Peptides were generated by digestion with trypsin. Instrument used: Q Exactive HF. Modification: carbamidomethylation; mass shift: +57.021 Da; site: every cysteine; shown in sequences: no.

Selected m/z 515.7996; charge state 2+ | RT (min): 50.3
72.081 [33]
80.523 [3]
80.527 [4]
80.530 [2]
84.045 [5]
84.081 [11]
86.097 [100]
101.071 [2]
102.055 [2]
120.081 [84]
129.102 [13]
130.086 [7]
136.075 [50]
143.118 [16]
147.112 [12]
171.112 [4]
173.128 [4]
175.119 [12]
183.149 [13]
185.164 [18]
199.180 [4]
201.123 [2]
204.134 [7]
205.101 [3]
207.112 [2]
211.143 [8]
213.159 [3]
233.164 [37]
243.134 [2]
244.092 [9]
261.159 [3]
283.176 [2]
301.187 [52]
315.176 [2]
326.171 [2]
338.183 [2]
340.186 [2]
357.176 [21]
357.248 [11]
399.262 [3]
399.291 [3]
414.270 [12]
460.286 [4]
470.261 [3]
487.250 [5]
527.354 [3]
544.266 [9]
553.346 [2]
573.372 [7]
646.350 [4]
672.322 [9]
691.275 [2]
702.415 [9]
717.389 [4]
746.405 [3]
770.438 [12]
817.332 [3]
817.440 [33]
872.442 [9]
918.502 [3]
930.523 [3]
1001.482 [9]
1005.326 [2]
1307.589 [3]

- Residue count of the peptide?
  Residue count: 9.

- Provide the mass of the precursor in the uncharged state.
  Computed: 1029.585 Da. Method: (m/z − 1.00728) × 2.

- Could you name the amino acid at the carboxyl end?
  K, that is, lysine.

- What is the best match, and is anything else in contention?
  FINEILPGK
Assignment confidence: 99%

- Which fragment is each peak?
  immonium E-18: 84.05
immonium K-17: 84.08
immonium L/I: 86.10
immonium E: 102.06
immonium F: 120.08
y(1)-18: 129.10
y(1)-17: 130.09
y(1): 147.11
int. LP-28: 183.15
y(2): 204.13
int. LP: 211.14
a(2): 233.16
int. EI: 243.13
int. NE: 244.09
b(2): 261.16
y(3)-18: 283.18
y(3): 301.19
int. INE: 357.18
y(4): 414.27
int. INEI: 470.26
y(5): 527.35
y(7): 770.44
Looks chimeric with: GLYPLETVQTMHR (3+), giving b(2) 171.11, y(1) 175.12, y(4) 544.27, y(5) 672.32, y(7) 872.44, y(8) 1001.48